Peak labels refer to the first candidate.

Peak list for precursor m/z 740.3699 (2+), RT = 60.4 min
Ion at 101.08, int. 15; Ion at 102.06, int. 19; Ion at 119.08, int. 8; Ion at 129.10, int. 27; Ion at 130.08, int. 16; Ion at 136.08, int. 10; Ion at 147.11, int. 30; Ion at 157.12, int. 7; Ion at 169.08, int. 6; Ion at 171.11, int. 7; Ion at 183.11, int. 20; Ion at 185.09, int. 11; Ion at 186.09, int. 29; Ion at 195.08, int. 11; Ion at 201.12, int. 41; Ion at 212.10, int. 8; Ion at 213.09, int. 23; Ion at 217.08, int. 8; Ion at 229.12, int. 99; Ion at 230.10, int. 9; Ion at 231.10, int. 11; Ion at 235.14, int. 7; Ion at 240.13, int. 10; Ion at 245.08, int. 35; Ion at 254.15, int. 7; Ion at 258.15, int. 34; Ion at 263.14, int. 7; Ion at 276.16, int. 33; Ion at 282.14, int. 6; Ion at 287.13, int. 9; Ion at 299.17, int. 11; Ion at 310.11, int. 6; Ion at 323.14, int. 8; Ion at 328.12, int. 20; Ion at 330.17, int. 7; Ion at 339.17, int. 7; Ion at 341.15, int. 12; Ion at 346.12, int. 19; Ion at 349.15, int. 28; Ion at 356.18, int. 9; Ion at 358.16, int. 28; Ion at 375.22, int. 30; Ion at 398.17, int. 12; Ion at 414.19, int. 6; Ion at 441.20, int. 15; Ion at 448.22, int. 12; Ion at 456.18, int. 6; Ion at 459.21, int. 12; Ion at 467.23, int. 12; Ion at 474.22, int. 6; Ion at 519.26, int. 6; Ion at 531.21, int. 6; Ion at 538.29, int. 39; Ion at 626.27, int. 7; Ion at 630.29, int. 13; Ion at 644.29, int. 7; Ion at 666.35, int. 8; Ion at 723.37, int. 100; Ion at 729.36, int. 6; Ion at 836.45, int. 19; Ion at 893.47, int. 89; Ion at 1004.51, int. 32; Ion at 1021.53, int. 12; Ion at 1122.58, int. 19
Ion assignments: 136.08 imm Y | 147.11 y1 | 171.11 internal GI | 186.09 internal QG | 201.12 a2 | 213.09 internal ET-H2O | 229.12 b2 | 231.10 internal ET | 235.14 internal YV-CO | 258.15 y2-H2O | 263.14 internal YV | 276.16 y2 | 287.13 internal TQG | 330.17 a3 | 346.12 internal DET | 349.15 internal GQY | 358.16 b3 | 375.22 y3 | 441.20 b4-H2O | 448.22 internal GQYV | 459.21 b4 | 538.29 y4 | 626.27 b6-H2O | 644.29 b6 | 666.35 y5 | 723.37 y6 | 836.45 y7 | 893.47 y8 | 1004.51 y9-NH3 | 1021.53 y9 | 1122.58 y10
Proposed peptides:
* LDETQGIGQYVEK: very high
Modifications: none
Precursor error: -0.0 ppm
Matched intensity: 69%
Bonds covered: 11 of 12
Order not shown by the fragments: L1-D2

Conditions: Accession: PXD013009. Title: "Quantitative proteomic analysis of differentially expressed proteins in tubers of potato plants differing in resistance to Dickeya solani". Sample from Solanum tuberosum. Sample conditions: material: tuber tissue. The digestion used trypsin. Data were collected on Q Exactive.